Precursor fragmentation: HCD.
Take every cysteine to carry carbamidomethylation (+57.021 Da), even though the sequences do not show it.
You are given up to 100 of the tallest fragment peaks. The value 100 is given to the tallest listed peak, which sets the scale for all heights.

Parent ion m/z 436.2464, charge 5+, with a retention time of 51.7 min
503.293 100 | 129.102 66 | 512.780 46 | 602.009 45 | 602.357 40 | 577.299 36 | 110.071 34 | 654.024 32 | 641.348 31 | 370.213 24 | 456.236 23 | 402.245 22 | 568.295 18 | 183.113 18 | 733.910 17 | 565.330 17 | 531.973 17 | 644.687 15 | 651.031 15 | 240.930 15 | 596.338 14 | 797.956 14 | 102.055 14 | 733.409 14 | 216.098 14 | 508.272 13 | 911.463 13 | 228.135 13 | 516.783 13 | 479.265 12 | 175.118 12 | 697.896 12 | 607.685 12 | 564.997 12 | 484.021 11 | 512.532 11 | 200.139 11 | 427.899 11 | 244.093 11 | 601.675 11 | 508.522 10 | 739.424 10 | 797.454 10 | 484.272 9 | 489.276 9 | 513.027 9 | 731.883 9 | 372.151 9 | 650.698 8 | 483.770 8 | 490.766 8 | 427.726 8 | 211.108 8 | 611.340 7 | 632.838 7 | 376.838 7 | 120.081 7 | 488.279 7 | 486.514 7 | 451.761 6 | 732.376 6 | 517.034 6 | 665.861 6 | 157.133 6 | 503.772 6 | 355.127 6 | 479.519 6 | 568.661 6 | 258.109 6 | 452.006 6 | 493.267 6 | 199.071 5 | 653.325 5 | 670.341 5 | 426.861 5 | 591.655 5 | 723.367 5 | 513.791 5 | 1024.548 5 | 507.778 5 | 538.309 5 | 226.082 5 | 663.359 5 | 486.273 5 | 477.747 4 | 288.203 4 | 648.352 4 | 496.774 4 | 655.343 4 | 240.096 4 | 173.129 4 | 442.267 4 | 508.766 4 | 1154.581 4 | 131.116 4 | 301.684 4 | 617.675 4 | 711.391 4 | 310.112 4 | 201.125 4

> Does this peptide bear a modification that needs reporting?
None to report.

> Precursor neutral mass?
Evaluating 5 × (m/z − 1.00728) gives 2176.196 Da.

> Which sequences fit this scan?
LNEQVKAIKELGDHVTNLR (secure, 99%)

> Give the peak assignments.
503.293 y4, 512.780 y9++, 602.357 y5, 577.299 y10++, 110.071 imm(H), 641.348 y11++, 370.213 y6++, 456.236 y8++, 402.245 y3, 568.295 y10-H2O++, 183.113 VT-H2O internal, 733.910 y13++ M+1, 565.330 y15+++ M+1, 531.973 y14+++, 651.031 y17+++ M+1, 797.956 y14++ M+1, 102.055 imm(E), 733.409 y13++, 216.098 TN internal, 911.463 y8, 228.135 b2, 175.118 y1, 697.896 y12++, 607.685 y16+++, 564.997 y15+++, 200.139 a2, 427.899 y11+++, 244.093 NE internal, 739.424 y6, 797.454 y14++, 489.276 y13+++, 372.151 NEQ internal, 650.698 y17+++, 427.726 y7++, 211.108 b2-NH3, 632.838 y11-NH3++, 503.772 y9-H2O++, 258.109 EQ internal, 1024.548 y9, 226.082 NE-H2O internal, 486.273 y4-NH3, 288.203 y2, 240.096 EQ-H2O internal, 173.129 VT-CO internal, 442.267 AIKE internal, 301.684 y5++, 711.391 b13-NH3++, 310.112 GDH internal, 201.125 VT internal